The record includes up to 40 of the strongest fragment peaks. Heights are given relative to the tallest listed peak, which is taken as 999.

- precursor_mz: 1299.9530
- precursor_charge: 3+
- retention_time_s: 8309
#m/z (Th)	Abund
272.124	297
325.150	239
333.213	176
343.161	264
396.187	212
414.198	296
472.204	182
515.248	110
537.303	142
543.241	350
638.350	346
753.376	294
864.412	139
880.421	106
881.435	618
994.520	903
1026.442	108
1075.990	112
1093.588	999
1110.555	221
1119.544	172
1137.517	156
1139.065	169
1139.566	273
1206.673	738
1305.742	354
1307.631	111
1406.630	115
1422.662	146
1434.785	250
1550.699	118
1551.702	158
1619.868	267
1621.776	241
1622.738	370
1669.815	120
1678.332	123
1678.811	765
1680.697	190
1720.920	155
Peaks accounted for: 272.12 (b3) | 325.15 (b4-H2O) | 333.21 (y3) | 343.16 (b4) | 396.19 (b5-H2O) | 414.20 (b5) | 515.25 (a6) | 537.30 (y5) | 543.24 (b6) | 638.35 (y6) | 753.38 (y7) | 864.41 (y8-NH3) | 881.44 (y8) | 994.52 (y9) | 1093.59 (y10) | 1110.56 (y21^2) | 1139.07 (y22^2) | 1139.57 (y22^2+i) | 1206.67 (y11) | 1305.74 (y12) | 1434.79 (y13) | 1550.70 (b15) | 1551.70 (b15+i) | 1619.87 (y15) | 1669.82 (y32-NH3^2) | 1678.33 (y32^2) | 1720.92 (y16)
Best candidate: EAAAAEPPRENGLDEAGPGDETTGQEVIVIQDTGFSVK
Estimated confidence: 0.99
Modified residues: none; Error: -4.6 ppm; Share of listed intensity explained: 75%; Cleavages seen: 19 of 37; Measured neutral mass: 3896.837 Da; Order not fixed by the main ion series: E1-A3, P7-E15, P18-T22, G24-Q25, G34-F35, S36-K38

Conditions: Organisms in this study: Homo sapiens and Mus musculus. Protease for the digest: trypsin. The experiment used Q Exactive as its mass spectrometer.